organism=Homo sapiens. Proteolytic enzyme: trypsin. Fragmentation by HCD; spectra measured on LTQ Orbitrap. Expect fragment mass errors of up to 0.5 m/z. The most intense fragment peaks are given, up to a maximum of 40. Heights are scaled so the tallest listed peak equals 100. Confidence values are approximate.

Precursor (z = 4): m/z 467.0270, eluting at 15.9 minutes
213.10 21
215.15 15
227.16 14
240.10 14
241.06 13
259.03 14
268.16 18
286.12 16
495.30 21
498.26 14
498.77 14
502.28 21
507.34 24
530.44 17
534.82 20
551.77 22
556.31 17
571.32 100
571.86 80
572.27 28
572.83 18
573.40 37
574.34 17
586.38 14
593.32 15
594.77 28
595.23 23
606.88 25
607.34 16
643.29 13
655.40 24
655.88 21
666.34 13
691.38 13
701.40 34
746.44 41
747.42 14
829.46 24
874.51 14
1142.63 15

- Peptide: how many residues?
  17 amino acid residues.

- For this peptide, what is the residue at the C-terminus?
  K, lysine.

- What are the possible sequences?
  IIEEAPAPGIKSEVRKK
ID confidence: secure, 99%
Runners-up: none

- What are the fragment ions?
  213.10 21 ?
215.15 15 ?
227.16 14 b2+
240.10 14 ?
241.06 13 ?
259.03 14 ?
268.16 18 ?
286.12 16 ?
495.30 21 ?
498.26 14 ?
498.77 14 ?
502.28 21 ?
507.34 24 ?
530.44 17 y4+
534.82 20 ?
551.77 22 ?
556.31 17 b5+
571.32 100 y10++
571.86 80 ?
572.27 28 ?
572.83 18 ?
573.40 37 ?
574.34 17 ?
586.38 14 ?
593.32 15 ?
594.77 28 ?
595.23 23 ?
606.88 25 y11++
607.34 16 ?
643.29 13 ?
655.40 24 y12++
655.88 21 ?
666.34 13 ?
691.38 13 y13++
701.40 34 ?
746.44 41 y6+
747.42 14 y6+ isotope
829.46 24 ?
874.51 14 y7+
1142.63 15 ?

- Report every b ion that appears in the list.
  b2 and b5.

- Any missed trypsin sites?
  The peptide has 3, after K11, R15 and K16.

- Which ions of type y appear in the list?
  y4, y6, y7, y10, y11, y12 and y13.